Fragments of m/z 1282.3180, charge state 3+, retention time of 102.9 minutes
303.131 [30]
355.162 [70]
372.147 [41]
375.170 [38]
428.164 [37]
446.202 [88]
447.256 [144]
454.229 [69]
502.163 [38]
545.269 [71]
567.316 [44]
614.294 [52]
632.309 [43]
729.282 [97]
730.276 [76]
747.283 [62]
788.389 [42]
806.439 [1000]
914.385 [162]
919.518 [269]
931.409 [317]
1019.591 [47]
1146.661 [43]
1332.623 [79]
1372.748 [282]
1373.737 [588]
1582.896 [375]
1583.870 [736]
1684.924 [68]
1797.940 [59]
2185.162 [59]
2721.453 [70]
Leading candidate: EM(+15.99)NEQVLAPYNAVSVGELSNTPLPEQVLPYVSAAAK
Conf.: 90%
PTMs: oxidation on M2 | Formula: C170H270N42O57S | Calculated mass: 3843.9241 Da | Share of listed intensity explained: 63% | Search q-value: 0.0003 | Protein: Alpha-glucosidase (SMACR_03080, A0A8S8ZNW3) | Position in protein: 258-293
Fragment matches: 303.131 SNT internal, 355.162 PEQ internal, 446.202 APYN internal, 447.256 y5, 454.229 PEQV internal, 502.163 b4-18, 545.269 PYNAV internal, 567.316 PEQVL internal, 729.282 b6-18, 730.276 b6-17, 747.283 b6, 806.439 y8, 914.385 b8-17, 919.518 y9, 931.409 b8, 1146.661 y11, 1372.748 y13, 1582.896 y15, 1797.940 y17

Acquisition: Sample from Sordaria macrospora. Experimental condition: strain: R19027 (wild type); genotype: wild type; genome: PRJNA391581; material: mycelium; time: 7 days; medium: BMM liquid medium; method: trypsin digestion, pH 8. Proteolysis: trypsin.